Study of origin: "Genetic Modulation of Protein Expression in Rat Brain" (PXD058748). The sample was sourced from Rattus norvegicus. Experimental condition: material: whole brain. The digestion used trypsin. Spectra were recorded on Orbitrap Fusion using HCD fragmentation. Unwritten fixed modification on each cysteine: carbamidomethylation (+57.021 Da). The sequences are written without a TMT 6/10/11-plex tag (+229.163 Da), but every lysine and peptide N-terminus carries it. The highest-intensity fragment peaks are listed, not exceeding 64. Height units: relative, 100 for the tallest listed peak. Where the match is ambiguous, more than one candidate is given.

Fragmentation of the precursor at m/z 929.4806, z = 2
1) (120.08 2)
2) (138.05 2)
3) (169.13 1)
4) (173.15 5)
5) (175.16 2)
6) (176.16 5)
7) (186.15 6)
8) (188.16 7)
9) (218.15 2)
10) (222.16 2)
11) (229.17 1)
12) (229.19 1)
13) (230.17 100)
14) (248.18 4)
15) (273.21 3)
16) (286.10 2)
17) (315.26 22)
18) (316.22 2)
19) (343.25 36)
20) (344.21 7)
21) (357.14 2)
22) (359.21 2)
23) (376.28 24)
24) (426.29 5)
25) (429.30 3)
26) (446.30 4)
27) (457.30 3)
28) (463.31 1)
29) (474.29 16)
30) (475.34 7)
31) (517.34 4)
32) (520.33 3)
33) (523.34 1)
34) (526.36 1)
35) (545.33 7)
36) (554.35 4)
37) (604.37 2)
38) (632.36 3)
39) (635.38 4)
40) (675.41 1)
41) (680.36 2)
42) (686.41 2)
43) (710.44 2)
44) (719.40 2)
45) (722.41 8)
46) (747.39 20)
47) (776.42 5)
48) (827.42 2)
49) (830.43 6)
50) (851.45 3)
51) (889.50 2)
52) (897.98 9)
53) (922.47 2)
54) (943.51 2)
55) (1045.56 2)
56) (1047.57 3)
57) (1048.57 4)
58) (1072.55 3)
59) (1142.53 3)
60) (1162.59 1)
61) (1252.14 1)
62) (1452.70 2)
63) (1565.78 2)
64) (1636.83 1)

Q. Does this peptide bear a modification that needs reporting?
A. Yes, it is modified: oxidation on M6.

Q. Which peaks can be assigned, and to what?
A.
- y1 +K, 376.28
- y2 +V, 475.34
- y3 +C, 635.38
- y4 +S, 722.41
- y5 +E, 851.45
- b1 +L, 343.25
- b2 +M, 474.29
- b3 +A, 545.33
- b4 +S, 632.36
- b5 +D, 747.39
- y7-CH4SO, 1047.57
- y8-CH4SO, 1162.59
- b6-CH4SO, 830.43
- b7-CH4SO, 943.51
- b8-CH4SO, 1072.55
- a1, 315.26
- a2, 446.30
- a3, 517.34
- a4, 604.37
- a5, 719.40
- intact tag, 230.17
- y7-CH4SO+i, 1048.57

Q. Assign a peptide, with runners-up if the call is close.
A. LMASDM(+15.99)IESCVK, 0.99

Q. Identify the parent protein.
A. Calcium-dependent secretion activator 1 (Cadps, Q62717), residues 1034 to 1045.

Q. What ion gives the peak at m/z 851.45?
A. mz=851.45; ion=y5; description=the last 5 residues (ESCVK), charge 1+